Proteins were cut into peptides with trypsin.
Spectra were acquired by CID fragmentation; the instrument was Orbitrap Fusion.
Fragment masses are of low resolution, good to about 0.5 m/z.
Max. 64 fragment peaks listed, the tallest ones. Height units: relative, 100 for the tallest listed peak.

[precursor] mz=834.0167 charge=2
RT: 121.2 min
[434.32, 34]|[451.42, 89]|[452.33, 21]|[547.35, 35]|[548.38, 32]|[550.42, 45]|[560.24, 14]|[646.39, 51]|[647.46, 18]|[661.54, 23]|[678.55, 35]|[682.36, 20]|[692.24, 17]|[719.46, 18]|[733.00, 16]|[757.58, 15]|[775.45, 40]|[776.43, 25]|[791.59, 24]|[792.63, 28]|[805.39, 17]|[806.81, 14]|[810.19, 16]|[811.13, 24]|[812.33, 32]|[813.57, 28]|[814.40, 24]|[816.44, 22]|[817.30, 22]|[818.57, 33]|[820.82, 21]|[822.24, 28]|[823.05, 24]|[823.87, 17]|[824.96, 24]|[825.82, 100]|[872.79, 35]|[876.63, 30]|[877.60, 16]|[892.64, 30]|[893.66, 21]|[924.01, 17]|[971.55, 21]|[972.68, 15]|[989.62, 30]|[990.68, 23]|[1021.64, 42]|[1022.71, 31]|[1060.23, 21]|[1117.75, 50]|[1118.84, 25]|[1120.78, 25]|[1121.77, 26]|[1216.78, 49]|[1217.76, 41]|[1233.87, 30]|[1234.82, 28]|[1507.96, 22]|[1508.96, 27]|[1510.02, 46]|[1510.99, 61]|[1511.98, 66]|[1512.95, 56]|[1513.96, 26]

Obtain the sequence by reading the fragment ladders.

The precursor is at m/z 834.0167, its charge is 2+, and its neutral mass is 1666.019 Da.

From a start of water plus a proton (19.018), the y ions read from the C-terminal end:
y1 451.42: +432.40 = K(+304.21)
y2 550.42: +99.00 = V
y3 678.55: +128.13 = Q
y4 791.59: +113.04 = L/I
y5 892.64: +101.05 = T
y6 1021.64: +129.00 = E
y7 1120.78: +99.14 = V
y8 1233.87: +113.09 = L/I
From the final y ion to the whole peptide (MH+): 433.16 = E with the terminal +304.21

b series read N-terminus first; origin at a proton (1.007):
b1 434.32: +433.31 = E with the terminal +304.21
b2 547.35: +113.03 = L/I
b3 646.39: +99.04 = V
b4 775.45: +129.06 = E
b5 876.63: +101.18 = T
b6 989.62: +112.99 = L/I
b7 1117.75: +128.13 = Q
b8 1216.78: +99.03 = V
MH+ less water exceeds the last b ion by 432.24, corresponding to K(+304.21)

With a calculated mass of 1666.016 Da, (tmtpro)-ELVETLQVK(tmtpro) is the matched peptide. The steps do not tell L from I, so the letters chosen there are not shown by the ladders.

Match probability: 0.99
Fragment assignments: b1 = 434.32; y1 = 451.42; y1 isotope = 452.33; b2 = 547.35; y2 = 550.42; b3 = 646.39; b3 isotope = 647.46; y3-NH3 = 661.54; y3 = 678.55; b4-H2O = 757.58; b4 = 775.45; b4 isotope = 776.43; y4 = 791.59; parent-H2O(2+) = 824.96; b5 = 876.63; b5 isotope = 877.60; y5 = 892.64; y5 isotope = 893.66; b6-H2O = 971.55; b6-H2O isotope = 972.68; b6 = 989.62; b6 isotope = 990.68; y6 = 1021.64; y6 isotope = 1022.71; b7 = 1117.75; b7 isotope = 1118.84; y7 = 1120.78; b8 = 1216.78; b8 isotope = 1217.76; y8 = 1233.87; y8 isotope = 1234.82